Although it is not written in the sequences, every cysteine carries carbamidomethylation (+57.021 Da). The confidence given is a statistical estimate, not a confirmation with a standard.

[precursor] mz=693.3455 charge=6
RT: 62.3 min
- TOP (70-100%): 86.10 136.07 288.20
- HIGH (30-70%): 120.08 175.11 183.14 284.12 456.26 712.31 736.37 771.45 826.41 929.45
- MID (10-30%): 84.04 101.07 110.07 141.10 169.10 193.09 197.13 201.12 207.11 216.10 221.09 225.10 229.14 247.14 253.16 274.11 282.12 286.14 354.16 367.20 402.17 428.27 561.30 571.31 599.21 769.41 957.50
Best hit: LRGEPSEGMLCSFSELGISDDHSGIIELPADAPIGTDIR (confidence 60%)
Neutral mass: 4154.029 Da
Peak identities: 84.04 (E-H2O immonium), 86.10 (L/I immonium), 175.11 (y1), 253.16 (b2-NH3), 274.11 (int SEG), 282.12 (int HSG), 284.12 (int GEP), 288.20 (y2), 456.26 (b4), 561.30 (y5), 769.41 (b7), 771.45 (y7), 826.41 (b8), 957.50 (y9)

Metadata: The proteins had been digested by trypsin.